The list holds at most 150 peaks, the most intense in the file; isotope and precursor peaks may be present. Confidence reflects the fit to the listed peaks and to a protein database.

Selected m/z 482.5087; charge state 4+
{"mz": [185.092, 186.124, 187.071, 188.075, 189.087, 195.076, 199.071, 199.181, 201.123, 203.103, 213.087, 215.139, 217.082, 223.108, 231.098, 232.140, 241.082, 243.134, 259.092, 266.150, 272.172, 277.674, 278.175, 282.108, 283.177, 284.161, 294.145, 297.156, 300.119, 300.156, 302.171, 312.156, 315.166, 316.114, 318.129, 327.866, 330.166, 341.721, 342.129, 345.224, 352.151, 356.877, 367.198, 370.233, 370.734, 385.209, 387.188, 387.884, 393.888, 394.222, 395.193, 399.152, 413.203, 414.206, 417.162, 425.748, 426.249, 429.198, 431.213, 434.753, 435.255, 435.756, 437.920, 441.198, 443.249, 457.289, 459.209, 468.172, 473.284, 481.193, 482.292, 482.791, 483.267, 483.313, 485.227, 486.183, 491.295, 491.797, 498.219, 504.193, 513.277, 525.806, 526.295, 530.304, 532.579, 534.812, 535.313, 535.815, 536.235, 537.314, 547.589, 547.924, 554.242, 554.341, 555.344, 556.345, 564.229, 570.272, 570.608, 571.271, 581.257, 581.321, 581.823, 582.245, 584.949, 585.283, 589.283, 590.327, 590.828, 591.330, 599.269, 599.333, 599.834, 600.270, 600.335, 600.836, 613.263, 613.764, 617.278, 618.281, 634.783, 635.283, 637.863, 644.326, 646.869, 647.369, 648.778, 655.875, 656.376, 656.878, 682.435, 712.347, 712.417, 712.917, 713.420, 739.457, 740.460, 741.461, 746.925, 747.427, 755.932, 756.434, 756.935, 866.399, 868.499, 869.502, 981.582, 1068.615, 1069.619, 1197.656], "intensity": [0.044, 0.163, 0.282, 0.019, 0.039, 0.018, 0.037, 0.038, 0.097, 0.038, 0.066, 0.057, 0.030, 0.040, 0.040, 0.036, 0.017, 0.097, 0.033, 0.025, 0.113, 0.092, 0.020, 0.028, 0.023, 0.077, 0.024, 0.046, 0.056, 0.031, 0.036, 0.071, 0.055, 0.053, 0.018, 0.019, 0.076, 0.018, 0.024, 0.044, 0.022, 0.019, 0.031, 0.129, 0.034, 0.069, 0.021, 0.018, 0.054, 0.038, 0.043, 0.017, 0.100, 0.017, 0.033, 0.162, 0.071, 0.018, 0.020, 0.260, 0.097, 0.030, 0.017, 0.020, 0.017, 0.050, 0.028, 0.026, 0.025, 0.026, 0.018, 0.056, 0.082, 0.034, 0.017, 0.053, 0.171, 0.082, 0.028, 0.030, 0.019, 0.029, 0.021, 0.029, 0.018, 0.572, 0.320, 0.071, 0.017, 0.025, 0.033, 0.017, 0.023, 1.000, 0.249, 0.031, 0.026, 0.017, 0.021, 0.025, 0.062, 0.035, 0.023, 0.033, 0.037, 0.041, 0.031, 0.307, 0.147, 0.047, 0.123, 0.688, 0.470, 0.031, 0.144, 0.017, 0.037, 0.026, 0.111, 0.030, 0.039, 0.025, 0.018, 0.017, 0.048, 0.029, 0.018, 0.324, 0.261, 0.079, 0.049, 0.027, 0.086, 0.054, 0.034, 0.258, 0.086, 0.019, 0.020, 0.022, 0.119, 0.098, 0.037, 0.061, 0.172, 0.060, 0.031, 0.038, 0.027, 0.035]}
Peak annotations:
- 272.17: y2
- 457.29: y4
- 554.34: y5
- 277.67: y5^2+
- 682.44: y6
- 341.72: y6^2+
- 739.46: y7
- 370.23: y7^2+
- 868.50: y8
- 434.75: y8^2+
- 981.58: y9
- 491.30: y9^2+
- 327.87: y9^3+
- 1068.62: y10
- 534.81: y10^2+
- 356.88: y10^3+
- 1197.66: y11
- 599.33: y11^2+
- 655.88: y12^2+
- 712.42: y13^2+
- 755.93: y14^2+
- 187.07: b2
- 316.11: b3
- 417.16: b4
- 504.19: b5
- 617.28: b6
- 537.31: y5-NH3
- 425.75: y8-H2O^2+
- 525.81: y10-H2O^2+
- 526.30: y10-NH3^2+
- 590.33: y11-H2O^2+
- 646.87: y12-H2O^2+
- 746.93: y14-H2O^2+
- 747.43: y14-NH3^2+
- 399.15: b4-H2O
- 486.18: b5-H2O
- 599.27: b6-H2O
- 712.35: b7-H2O
- 589.28: a6
- 186.12: int GK
- 189.09: int TS
- 199.07: int ES-H2O
- 201.12: int SL
- 203.10: int ET-CO
- 213.09: int ET-H2O
- 215.14: int IE-CO
- 217.08: int ES
- 231.10: int ET
- 241.08: int EE-H2O
- 243.13: int IE
- 259.09: int EE
- 283.18: int GKP
- 284.16: int TSL-H2O
- 297.16: int EGK-H2O
- 300.12: int ETS-H2O
- 300.16: int LEG
- 302.17: int TSL
- 312.16: int IES-H2O
- 315.17: int EGK
- 318.13: int ETS
- 330.17: int IES
- 387.19: int SLEG
- 431.21: int ETSL
- 443.25: int SLIE
- 459.21: int ESLE
- 188.08: b2 iso1
- 278.18: y5^2+ iso1
- 370.73: y7^2+ iso1
- 426.25: y8-H2O^2+ iso1
- 435.26: y8^2+ iso1
- 435.76: y8^2+ iso2
- 491.80: y9^2+ iso1
- 535.31: y10^2+ iso1
- 535.82: y10^2+ iso2
- 555.34: y5 iso1
- 556.35: y5 iso2
- 590.83: y11-H2O^2+ iso1
- 591.33: y11-H2O^2+ iso2
- 599.83: y11^2+ iso1
- 600.27: b6-H2O iso1
- 600.34: y11^2+ iso2
- 600.84: y11^2+ iso3
- 618.28: b6 iso1
- 647.37: y12-H2O^2+ iso1
- 656.38: y12^2+ iso1
- 656.88: y12^2+ iso2
- 712.92: y13^2+ iso1
- 713.42: y13^2+ iso2
- 740.46: y7 iso1
- 741.46: y7 iso2
- 756.43: y14^2+ iso1
- 756.94: y14^2+ iso2
- 869.50: y8 iso1
- 1069.62: y10 iso1
Peptide candidates:
- GEETSLIESLEGKPGKPR	almost certain, 99%
Modifications: none; Molecular formula: C82H139N23O30; Monoisotopic mass: 1926.0058 Da; Error: -0.1 ppm; Intensity explained: 84%; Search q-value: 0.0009; Protein's organism: Chaetomium thermophilum; Observed mass: 1926.006 Da; Specificity: one end was not made by the enzyme; Residues whose order the peaks leave open: G1-E2, G15-K16, P17-R18

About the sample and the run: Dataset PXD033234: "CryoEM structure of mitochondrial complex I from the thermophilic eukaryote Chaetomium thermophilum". Species sampled: Thermochaetoides thermophila. Recorded for this sample: material: purified mitochondrial complex I. Digested with trypsin. Note that the data were acquired on Orbitrap Fusion Lumos with HCD fragmentation.